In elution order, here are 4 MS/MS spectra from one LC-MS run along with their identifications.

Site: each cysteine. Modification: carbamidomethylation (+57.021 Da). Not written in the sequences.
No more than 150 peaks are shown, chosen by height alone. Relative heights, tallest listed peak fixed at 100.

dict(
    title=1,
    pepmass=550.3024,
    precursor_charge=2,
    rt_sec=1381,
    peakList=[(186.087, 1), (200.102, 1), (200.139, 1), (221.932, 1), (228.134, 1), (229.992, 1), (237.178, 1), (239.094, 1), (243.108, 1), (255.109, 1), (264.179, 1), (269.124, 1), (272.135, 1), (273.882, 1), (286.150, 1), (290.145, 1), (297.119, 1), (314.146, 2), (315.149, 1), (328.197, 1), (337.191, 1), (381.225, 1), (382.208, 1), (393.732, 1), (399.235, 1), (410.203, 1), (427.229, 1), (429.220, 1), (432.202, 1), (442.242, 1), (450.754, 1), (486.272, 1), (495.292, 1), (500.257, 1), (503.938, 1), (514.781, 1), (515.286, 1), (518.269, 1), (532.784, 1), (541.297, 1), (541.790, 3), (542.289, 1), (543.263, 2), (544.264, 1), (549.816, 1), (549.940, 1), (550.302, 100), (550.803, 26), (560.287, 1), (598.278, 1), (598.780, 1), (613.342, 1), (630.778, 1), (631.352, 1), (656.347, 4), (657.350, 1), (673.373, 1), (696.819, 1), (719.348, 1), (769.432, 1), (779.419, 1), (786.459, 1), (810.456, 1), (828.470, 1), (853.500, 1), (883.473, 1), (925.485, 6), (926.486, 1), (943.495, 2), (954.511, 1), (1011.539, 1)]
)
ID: AGANIINRDR
Probability: 99%
Runners-up: none found
Fragment assignments: int(AN) (186.087) | b3 (200.102) | int(NI-CO) (200.139) | int(NI) (228.134) | int(GAN) (243.108) | y2-H2O (272.135) | a4 (286.150) | y2 (290.145) | b4-NH3 (297.119) | b4 (314.146) | b4 iso1 (315.149) | y5 2+ (337.191) | y6 2+ (393.732) | a5 (399.235) | b5-NH3 (410.203) | b5 (427.229) | y3-NH3 (429.220) | y7-NH3 2+ (442.242) | y7 2+ (450.754) | y8 2+ (486.272) | y9 2+ (514.781) | y9 2+ iso1 (515.286) | precursor-H2O 2+ (541.297) | precursor-NH3 2+ (541.790) | precursor-NH3 2+ iso1 (542.289) | y4-NH3 (543.263) | y4-NH3 iso1 (544.264) | precursor 2+ (550.302) | precursor 2+ iso1 (550.803) | y4 (560.287) | y5-NH3 (656.347) | y5-NH3 iso1 (657.350) | y5 (673.373) | y6-NH3 (769.432) | y6 (786.459) | b8 (810.456) | y7-NH3 (883.473) | b9 (925.485) | b9 iso1 (926.486) | y8-NH3 (954.511) | y9-NH3 (1011.539)

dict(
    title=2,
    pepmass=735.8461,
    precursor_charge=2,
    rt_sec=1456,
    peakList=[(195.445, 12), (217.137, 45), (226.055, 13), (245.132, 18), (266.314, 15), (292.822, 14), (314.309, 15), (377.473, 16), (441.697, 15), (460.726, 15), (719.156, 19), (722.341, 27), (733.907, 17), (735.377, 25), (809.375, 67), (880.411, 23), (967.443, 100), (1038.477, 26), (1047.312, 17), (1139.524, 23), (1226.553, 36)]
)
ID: MLSTASASSSAGASSR
Probability: 90%
Runners-up: none found
Fragment assignments: a2 (217.137) | b2 (245.132) | y8 (722.341) | y9 (809.375) | y10 (880.411) | y11 (967.443) | y12 (1038.477) | y13 (1139.524) | y14 (1226.553)

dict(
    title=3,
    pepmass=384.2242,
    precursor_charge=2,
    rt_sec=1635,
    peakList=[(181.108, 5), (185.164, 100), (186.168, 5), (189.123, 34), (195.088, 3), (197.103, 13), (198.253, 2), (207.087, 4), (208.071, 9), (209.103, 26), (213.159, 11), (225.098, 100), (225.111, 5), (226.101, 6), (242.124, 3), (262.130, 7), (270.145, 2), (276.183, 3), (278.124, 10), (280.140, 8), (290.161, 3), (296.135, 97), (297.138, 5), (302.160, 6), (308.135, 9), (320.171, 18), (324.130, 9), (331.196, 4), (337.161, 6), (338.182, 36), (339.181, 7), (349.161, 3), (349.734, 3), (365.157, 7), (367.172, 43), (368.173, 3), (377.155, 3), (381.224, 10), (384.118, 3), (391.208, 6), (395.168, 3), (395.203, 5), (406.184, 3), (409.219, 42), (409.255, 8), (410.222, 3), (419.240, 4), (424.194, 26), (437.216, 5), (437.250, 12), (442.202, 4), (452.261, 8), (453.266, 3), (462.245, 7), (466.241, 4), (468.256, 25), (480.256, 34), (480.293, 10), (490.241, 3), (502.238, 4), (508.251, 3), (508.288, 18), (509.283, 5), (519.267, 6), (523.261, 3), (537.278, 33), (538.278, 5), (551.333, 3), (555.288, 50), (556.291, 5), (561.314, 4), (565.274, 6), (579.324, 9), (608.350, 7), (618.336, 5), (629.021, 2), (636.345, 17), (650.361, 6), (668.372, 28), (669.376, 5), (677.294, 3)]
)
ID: VLSHAAGI
Probability: 99%
Runners-up: none found
Fragment assignments: a2 (185.164) | a2 iso1 (186.168) | y2 (189.123) | b2 (213.159) | int(SHA-H2O) (278.124) | int(HAA) (280.140) | int(SHA) (296.135) | int(SHA) iso1 (297.138) | int(LSH-H2O) (320.171) | y4 (331.196) | int(HAAG) (337.161) | int(LSH) (338.182) | int(SHAA) (367.172) | int(SHAA) iso1 (368.173) | int(LSHA) (409.219) | a4 (409.255) | int(LSHA) iso1 (410.222) | b4-H2O (419.240) | b4 (437.250) | y5 (468.256) | a5 (480.293) | b5 (508.288) | y6-H2O (537.278) | y6-H2O iso1 (538.278) | a6 (551.333) | y6 (555.288) | y6 iso1 (556.291) | b6-H2O (561.314) | b6 (579.324) | a7 (608.350) | b7-H2O (618.336) | b7 (636.345) | y7-H2O (650.361) | y7 (668.372) | y7 iso1 (669.376)

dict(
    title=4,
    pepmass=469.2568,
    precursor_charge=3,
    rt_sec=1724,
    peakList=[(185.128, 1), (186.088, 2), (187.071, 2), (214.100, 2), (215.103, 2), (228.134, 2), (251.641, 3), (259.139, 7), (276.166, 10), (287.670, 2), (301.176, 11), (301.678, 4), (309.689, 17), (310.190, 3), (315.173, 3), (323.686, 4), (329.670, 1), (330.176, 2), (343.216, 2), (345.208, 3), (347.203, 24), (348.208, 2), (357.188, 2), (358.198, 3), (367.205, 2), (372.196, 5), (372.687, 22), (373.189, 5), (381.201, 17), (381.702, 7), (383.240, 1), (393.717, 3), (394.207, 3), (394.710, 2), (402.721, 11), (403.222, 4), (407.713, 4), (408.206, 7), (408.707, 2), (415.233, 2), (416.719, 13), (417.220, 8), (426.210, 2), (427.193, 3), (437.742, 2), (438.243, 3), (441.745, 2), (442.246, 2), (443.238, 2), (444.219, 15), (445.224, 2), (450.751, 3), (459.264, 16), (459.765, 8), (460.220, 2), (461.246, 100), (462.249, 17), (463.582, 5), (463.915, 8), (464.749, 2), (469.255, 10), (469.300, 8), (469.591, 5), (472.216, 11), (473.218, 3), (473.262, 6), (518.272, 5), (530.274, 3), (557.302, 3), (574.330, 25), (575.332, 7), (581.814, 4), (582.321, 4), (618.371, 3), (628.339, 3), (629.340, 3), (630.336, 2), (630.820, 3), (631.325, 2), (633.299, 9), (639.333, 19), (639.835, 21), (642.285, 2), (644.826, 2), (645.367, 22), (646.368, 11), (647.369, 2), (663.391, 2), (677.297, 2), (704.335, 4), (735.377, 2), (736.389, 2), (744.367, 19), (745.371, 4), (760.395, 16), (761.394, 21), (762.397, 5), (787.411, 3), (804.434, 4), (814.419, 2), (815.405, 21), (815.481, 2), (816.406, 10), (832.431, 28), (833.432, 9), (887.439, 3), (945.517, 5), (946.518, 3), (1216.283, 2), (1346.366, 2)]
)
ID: KDRFVDALNATR
Probability: 99%
Runners-up: none found
Fragment assignments: int(AL) (185.128) | int(NA) (186.088) | int(DA) (187.071) | int(VD) (215.103) | int(LN) (228.134) | y2-NH3 (259.139) | y2 (276.166) | y5 2+ (287.670) | b5-NH3 2+ (315.173) | b5 2+ (323.686) | y3-NH3 (330.176) | y3 (347.203) | y3 iso1 (348.208) | b6-H2O 2+ (372.196) | b6-NH3 2+ (372.687) | b6-NH3 2+ iso1 (373.189) | b6 2+ (381.201) | b6 2+ iso1 (381.702) | b7-H2O 2+ (407.713) | b7-NH3 2+ (408.206) | b7-NH3 2+ iso1 (408.707) | b7 2+ (416.719) | b7 2+ iso1 (417.220) | y4-H2O (443.238) | y4-NH3 (444.219) | y4-NH3 iso1 (445.224) | y4 (461.246) | y4 iso1 (462.249) | precursor-NH3 3+ (463.582) | precursor-NH3 3+ iso1 (463.915) | b8-NH3 2+ (464.749) | precursor 3+ (469.255) | precursor 3+ iso1 (469.591) | b8 2+ (473.262) | int(DRFV) (518.272) | y5-NH3 (557.302) | y5 (574.330) | y5 iso1 (575.332) | y10 2+ (581.814) | y10 2+ iso1 (582.321) | y6-NH3 (628.339) | b5-NH3 (629.340) | y11-NH3 2+ (630.820) | y11-NH3 2+ iso1 (631.325) | y11 2+ (639.333) | y11 2+ iso1 (639.835) | y6 (645.367) | y6 iso1 (646.368) | y6 iso2 (647.369) | b6-NH3 (744.367) | b6-NH3 iso1 (745.371) | y7 (760.395) | b6 (761.394) | b6 iso1 (762.397) | a7 (804.434) | b7-H2O (814.419) | b7-NH3 (815.405) | b7-NH3 iso1 (816.406) | b7 (832.431) | b7 iso1 (833.432) | b8 (945.517) | b8 iso1 (946.518)

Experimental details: Organism(s): Thermochaetoides thermophila. Mitochondrial complex I was purified from the thermophilic fungus Chaetomium thermophilum for a cryo-EM structure study. A single proteomic run checks the protein composition of the purified complex. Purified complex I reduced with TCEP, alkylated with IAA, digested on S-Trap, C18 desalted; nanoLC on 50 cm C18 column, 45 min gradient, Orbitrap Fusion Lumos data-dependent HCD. Recorded for this sample: material: purified mitochondrial complex I. Proteolysis was carried out with trypsin. Setup: Orbitrap Fusion Lumos, HCD.